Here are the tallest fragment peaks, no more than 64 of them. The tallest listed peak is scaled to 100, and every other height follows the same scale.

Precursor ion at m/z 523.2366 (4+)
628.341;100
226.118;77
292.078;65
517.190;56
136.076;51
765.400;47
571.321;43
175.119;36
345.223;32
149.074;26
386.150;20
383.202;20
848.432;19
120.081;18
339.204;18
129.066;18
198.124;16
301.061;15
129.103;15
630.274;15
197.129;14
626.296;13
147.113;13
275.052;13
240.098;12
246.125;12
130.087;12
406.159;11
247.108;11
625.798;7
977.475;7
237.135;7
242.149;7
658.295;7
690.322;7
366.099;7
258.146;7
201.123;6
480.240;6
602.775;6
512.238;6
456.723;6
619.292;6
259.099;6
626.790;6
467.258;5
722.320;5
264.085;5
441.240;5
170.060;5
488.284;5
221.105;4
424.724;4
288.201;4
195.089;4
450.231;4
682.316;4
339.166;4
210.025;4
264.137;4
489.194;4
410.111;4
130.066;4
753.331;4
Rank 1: MC[Carbamidomethyl]PQLQQYEM[Oxidation]HGPEGLR [firm, 99%]
Bond coverage: 11 of 16 | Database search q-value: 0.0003 | Residues the ladder does not order: M1-C2, P3-Q4, Y8-E9, P13-E14
Interpreted peaks: Y immonium at 136.076 | y1 at 175.119 | int(HG) at 195.089 | int(PQ-CO) at 198.124 | int(PQ) at 226.118 | int(QL) at 242.149 | a2 at 264.085 | y2 at 288.201 | b2 at 292.078 | int(PQL) at 339.204 | y3 at 345.223 | y7++ at 383.202 | int(C[Carbamidomethyl]PQ) at 386.150 | y8-CH4SO++ at 424.724 | y8++ at 456.723 | int(PQLQ) at 467.258 | a4 at 489.194 | y9-H2O++ at 512.238 | b4 at 517.190 | y5 at 571.321 | y10++ at 602.775 | y6 at 628.341 | b5 at 630.274 | y11-NH3++ at 658.295 | y12-NH3++ at 722.320 | y7 at 765.400 | y8-CH4SO at 848.432 | y9-CH4SO at 977.475

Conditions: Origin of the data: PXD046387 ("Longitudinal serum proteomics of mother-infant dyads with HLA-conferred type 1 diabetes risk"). The sample analysed here came from Homo sapiens. Recorded for this sample: material: serum; clinical group: HLA-conferred type 1 diabetes risk. Digest: trypsin. Instrument: Q Exactive HF; fragmentation: HCD.